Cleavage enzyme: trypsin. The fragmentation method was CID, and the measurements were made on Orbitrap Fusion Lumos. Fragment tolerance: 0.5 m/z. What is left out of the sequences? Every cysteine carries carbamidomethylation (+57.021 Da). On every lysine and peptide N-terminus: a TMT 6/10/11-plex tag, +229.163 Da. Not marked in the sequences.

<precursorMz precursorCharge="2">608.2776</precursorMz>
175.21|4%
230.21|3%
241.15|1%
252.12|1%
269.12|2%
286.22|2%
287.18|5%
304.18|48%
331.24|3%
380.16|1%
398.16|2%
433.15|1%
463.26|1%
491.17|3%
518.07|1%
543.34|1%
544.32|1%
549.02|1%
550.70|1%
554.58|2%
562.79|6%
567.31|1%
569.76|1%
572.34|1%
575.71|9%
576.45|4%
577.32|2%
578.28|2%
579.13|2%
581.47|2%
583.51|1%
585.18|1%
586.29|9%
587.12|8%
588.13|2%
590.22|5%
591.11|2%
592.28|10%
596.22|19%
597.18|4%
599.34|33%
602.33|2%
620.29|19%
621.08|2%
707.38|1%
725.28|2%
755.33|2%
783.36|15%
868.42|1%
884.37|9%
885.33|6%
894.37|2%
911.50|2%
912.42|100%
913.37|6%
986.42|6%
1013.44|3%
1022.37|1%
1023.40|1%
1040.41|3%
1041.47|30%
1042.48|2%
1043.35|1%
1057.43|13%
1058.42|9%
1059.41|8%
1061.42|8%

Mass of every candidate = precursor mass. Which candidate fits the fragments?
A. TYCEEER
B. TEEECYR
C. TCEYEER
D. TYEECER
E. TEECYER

Answer: C

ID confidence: 99%
Ion assignments: 175.21 -> y1; 286.22 -> y2-H2O; 287.18 -> y2-NH3; 304.18 -> y2; 331.24 -> b1; 491.17 -> b2; 592.28 -> a3; 596.22 -> y4; 597.18 -> y4 iso1; 599.34 -> prec-H2O++; 620.29 -> b3; 725.28 -> y5; 755.33 -> a4; 783.36 -> b4; 884.37 -> a5; 912.42 -> b5; 913.37 -> b5 iso1; 1013.44 -> a6; 1041.47 -> b6; 1042.48 -> b6 iso1